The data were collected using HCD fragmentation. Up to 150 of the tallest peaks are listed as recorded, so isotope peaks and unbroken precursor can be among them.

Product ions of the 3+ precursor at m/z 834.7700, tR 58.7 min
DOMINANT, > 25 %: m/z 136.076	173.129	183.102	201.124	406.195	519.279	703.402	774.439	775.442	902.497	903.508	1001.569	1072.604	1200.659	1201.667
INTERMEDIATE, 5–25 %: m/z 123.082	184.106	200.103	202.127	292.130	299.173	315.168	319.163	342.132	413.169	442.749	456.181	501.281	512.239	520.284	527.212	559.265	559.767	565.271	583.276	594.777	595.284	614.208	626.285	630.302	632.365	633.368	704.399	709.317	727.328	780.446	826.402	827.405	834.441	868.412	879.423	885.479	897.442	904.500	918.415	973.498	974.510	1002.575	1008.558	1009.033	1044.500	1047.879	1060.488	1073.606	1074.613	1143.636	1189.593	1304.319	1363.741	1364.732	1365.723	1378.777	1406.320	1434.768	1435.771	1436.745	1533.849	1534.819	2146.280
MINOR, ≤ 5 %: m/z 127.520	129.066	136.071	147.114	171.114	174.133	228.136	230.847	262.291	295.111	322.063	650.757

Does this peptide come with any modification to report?
No modification to report.

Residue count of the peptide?
Its length is 25 residues.

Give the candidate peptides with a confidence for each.
NKSINPDEAVAYGAAVQAAILSGDK
Certainty: 0.99
Other contenders: none in contention

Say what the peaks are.
129.066 is internal GA | 136.076 is imm Y | 147.114 is y1 | 171.114 is internal AV | 173.129 is internal SI-CO | 174.133 is internal SI-CO iso1 | 200.103 is internal QA | 201.124 is internal SI | 202.127 is internal SI iso1 | 228.136 is internal IN | 292.130 is internal AYG | 299.173 is internal AVQ | 315.168 is internal SIN | 319.163 is y3 | 342.132 is internal PDE | 406.195 is y4 | 413.169 is internal PDEA | 442.749 is y9-H2O²⁺ | 501.281 is y10²⁺ | 512.239 is internal PDEAV | 519.279 is y5 | 520.284 is y5 iso1 | 583.276 is internal PDEAVA | 632.365 is y6 | 633.368 is y6 iso1 | 703.402 is y7 | 774.439 is y8 | 775.442 is y8 iso1 | 885.479 is y9-NH3 | 902.497 is y9 | 903.508 is y9 iso1 | 973.498 is y20²⁺ | 1001.569 is y10 | 1002.575 is y10 iso1 | 1072.604 is y11 | 1073.606 is y11 iso1 | 1074.613 is y11 iso2 | 1143.636 is y12 | 1200.659 is y13 | 1201.667 is y13 iso1 | 1363.741 is y14 | 1434.768 is y15 | 1435.771 is y15 iso1 | 1533.849 is y16

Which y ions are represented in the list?
y1, y3, y4, y5, y6, y7, y8, y9, y10, y11, y12, y13, y14, y15, y16 and y20.

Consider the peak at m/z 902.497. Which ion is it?
m/z 902.497 represents y9, namely the last 9 residues (QAAILSGDK), charge 1+.

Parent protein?
Heat shock cognate 71 kDa protein (HSPA8, P11142), residues 360 to 384.

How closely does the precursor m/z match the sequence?
The deviation from the calculated m/z of 834.7660 is +4.8 ppm.